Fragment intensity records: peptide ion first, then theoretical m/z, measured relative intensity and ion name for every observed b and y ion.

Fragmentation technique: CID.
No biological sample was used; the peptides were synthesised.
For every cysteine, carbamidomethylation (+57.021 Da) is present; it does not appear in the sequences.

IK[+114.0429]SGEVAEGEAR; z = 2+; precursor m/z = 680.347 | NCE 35
246.1561=7 = y2
356.2292=17 = b2
375.1987=1 = y3
432.2201=13 = y4
443.2613=8 = b3
500.2827=1 = b4
561.2627=9 = y5
623.8047=33 = y11^2
629.3253=7 = b5
632.2998=21 = y6
728.3937=9 = b6
731.3682=14 = y7
799.4308=5 = b7
860.4108=4 = y8
917.4323=24 = y9
928.4734=7 = b8
1004.4644=100 = y10
1114.5375=5 = b10
1185.5746=2 = b11

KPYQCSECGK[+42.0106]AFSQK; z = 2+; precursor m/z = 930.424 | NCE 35
275.1714=2 = y2
362.2034=32 = y3
389.2183=14 = b3
404.2216=3 = y7^2
447.1947=3 = b7^2
484.2369=1 = y8^2
509.2718=31 = y4
517.2769=2 = b4
527.2100=5 = b8^2
548.7582=6 = y9^2
555.7208=1 = b9^2
580.3090=33 = y5
640.7736=3 = b10^2
672.2896=8 = y11^2
676.2921=8 = b11^2
677.3076=11 = b5
736.3188=5 = y12^2
750.4145=17 = y6
764.3396=11 = b6
793.3423=7 = b13^2
807.4359=32 = y7
817.8505=13 = y13^2
857.3716=19 = b14^2
866.3769=100 = y14^2
893.3822=25 = b7
967.4666=41 = y8
1053.4128=15 = b8
1096.5092=12 = y9
1110.4343=9 = b9
1183.5413=28 = y10
1280.5398=43 = b10
1343.5719=44 = y11
1351.5769=44 = b11
1471.6304=39 = y12
1498.6454=37 = b12
1585.6774=11 = b13
1634.6937=20 = y13
1713.7360=4 = b14
1731.7465=7 = y14

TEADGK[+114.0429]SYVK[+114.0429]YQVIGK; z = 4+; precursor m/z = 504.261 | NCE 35
204.1343=9 = y2
208.6470=1 = y4^2
231.0975=20 = b2
272.6763=2 = y5^2
302.1347=3 = b3
317.2183=18 = y3
350.2098=6 = y8^3
354.2080=6 = y6^2
358.6641=6 = b6^2
402.1801=3 = b7^2
404.5643=3 = y9^3
416.2867=29 = y4
417.1616=15 = b4
433.5750=4 = y10^3
436.5457=5 = b10^3
474.1831=2 = b5
475.2769=24 = y7^2
483.7118=11 = b8^2
490.9002=13 = b11^3
514.2876=2 = y11^3
524.8111=25 = y8^2
533.2460=24 = b9^2
544.3453=14 = y5
566.6092=7 = b13^3
571.6370=3 = y13^3
595.3161=100 = y14^3
604.3038=6 = b14^3
606.3428=13 = y9^2
623.3110=5 = b15^3
638.3303=4 = y15^3
649.8588=25 = y10^2
654.3149=7 = b10^2
707.4086=15 = y6
716.3210=4 = b6
735.8466=2 = b11^2
799.4385=3 = y12^2
799.8759=7 = b12^2
849.4101=5 = b13^2
856.9520=2 = y13^2
949.5466=2 = y7
966.4163=1 = b8

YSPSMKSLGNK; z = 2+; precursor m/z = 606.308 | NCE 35
251.1026=2 = b2
318.1772=1 = y3
481.2604=100 = y9^2
518.2933=4 = y5
524.7764=12 = y10^2
646.3882=3 = y6
777.4287=3 = y7
864.4608=3 = y8
961.5135=14 = y9
1065.5034=2 = b10

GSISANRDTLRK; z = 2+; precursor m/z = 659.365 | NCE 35
517.3456=47 = y4
586.3126=100 = b11^2
632.3726=7 = y5
801.3849=87 = b8
1015.5167=7 = b10

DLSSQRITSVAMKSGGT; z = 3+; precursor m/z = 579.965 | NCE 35
229.1183=10 = b2
316.1503=5 = b3
321.1405=4 = y4
326.1602=5 = y7^2
344.1747=2 = b6^2
375.6944=5 = y8^2
400.7167=34 = b7^2
403.1823=2 = b4
419.2104=8 = y9^2
449.2354=24 = y5
451.2405=34 = b8^2
469.7342=8 = y10^2
494.7565=17 = b9^2
526.2762=25 = y11^2
531.2409=11 = b5
544.2908=55 = b10^2
604.3268=5 = y12^2
645.3295=17 = b12^2
651.3130=92 = y7
668.3561=7 = y13^2
687.3420=7 = b6
709.3770=12 = b13^2
711.8721=15 = y14^2
750.3815=13 = y8
752.8931=8 = b14^2
755.3881=100 = y15^2
781.4037=8 = b15^2
800.4261=14 = b7
809.9145=21 = b16^2
811.9302=4 = y16^2
837.4135=18 = y9
901.4738=9 = b8
938.4612=6 = y10
988.5058=7 = b9
1087.5742=4 = b10
1158.6113=2 = b11
1289.6519=1 = b12

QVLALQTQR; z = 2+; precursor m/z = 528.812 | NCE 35
175.1190=6 = y1
228.1343=21 = b2
303.1775=10 = y2
323.1876=7 = y5^2
341.2183=16 = b3
358.7061=6 = y6^2
404.2252=53 = y3
412.2554=14 = b4
415.2481=20 = y7^2
532.2838=2 = y4
645.3679=100 = y5
653.3981=8 = b6
716.4050=61 = y6
754.4457=4 = b7
829.4890=85 = y7
882.5043=5 = b8

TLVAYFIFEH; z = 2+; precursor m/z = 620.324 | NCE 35
215.1390=30 = b2
314.2074=39 = b3
385.2445=27 = b4
428.2054=3 = y6^2
432.1878=48 = y3
513.2582=27 = y8^2
545.2719=21 = y4
548.3079=21 = b5
569.8002=3 = y9^2
692.3402=61 = y5
695.3763=15 = b6
808.4603=36 = b7
855.4036=82 = y6
926.4407=100 = y7
955.5287=6 = b8
1025.5090=100 = y8
1084.5714=3 = b9

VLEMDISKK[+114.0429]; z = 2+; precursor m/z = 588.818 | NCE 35
213.1598=34 = b2
261.1557=38 = y1
342.2024=37 = b3
352.7005=1 = y5^2
389.2507=36 = y2
418.2207=3 = y6^2
458.7440=4 = b8^2
473.2428=62 = b4
476.2827=100 = y3
482.7420=31 = y7^2
539.2841=28 = y8^2
701.3538=37 = b6
704.3937=69 = y5
788.3859=12 = b7
835.4342=71 = y6
916.4808=22 = b8
964.4768=92 = y7
1077.5609=3 = y8

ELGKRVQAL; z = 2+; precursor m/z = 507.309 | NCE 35
203.1390=6 = y2
214.6288=18 = b4^2
386.2454=35 = y7^2
406.2429=12 = b7^2
428.2504=12 = b4
441.7614=88 = b8^2
442.7874=100 = y8^2
586.3671=18 = y5
683.4199=6 = b6
771.4835=41 = y7

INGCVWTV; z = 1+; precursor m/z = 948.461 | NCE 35
285.1557=4 = b3
405.2133=8 = y3
445.1864=10 = b4
504.2816=4 = y4
544.2548=31 = b5
721.3338=9 = y6
730.3341=100 = b6
831.3818=89 = b7
835.3767=5 = y7